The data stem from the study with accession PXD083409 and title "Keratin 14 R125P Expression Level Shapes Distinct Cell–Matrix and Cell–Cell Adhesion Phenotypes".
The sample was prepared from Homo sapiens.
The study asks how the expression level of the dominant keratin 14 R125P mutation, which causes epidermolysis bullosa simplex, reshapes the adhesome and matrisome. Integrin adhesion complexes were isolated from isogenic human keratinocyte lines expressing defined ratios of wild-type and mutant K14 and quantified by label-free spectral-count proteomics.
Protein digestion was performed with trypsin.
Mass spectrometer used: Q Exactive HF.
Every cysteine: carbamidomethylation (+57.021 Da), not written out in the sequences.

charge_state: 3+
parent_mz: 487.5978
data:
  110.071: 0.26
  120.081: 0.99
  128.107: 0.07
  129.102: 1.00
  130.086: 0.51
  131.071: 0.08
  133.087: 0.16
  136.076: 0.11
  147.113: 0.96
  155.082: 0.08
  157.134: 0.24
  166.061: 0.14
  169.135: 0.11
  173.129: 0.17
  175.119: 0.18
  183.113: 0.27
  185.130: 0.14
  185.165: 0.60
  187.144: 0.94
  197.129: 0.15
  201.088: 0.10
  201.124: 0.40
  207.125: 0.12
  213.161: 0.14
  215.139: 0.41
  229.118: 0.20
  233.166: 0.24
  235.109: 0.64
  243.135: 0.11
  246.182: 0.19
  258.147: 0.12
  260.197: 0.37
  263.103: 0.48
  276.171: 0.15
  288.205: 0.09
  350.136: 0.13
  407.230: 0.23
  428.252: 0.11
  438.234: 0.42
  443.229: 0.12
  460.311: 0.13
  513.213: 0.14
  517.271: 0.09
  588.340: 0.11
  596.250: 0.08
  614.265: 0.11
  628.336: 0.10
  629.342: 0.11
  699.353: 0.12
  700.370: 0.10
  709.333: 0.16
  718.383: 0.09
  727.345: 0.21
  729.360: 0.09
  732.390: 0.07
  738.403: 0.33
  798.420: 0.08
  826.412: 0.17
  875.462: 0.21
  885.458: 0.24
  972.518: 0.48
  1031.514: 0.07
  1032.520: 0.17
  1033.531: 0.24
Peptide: IDFLPHYDTLVK - 99%
Modified residues: none | Theoretical neutral mass: 1459.7711 Da | Precursor error: +0.3 ppm | Bonds covered: 7 of 11 | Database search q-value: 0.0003 | From protein: Structural maintenance of chromosomes flexible hinge domain-containing protein 1 (SMCHD1, A6NHR9) | Species: Homo sapiens | Residues the ladder does not order: I1-D2, F3-L4, Y7-D8, T9-L10
Fragment ions: y1-H2O = 129.102 | immonium F = 120.081 | y1 = 147.113 | y1-NH3 = 130.086 | y8 = 972.518 | y7++ = 438.234 | a2 = 201.124 | y6 = 738.403 | immonium H = 110.071 | y7 = 875.462 | PHYDTL internal = 727.345 | b2 = 229.118 | y2 = 246.182 | PHYD internal = 513.213 | y4 = 460.311 | immonium Y = 136.076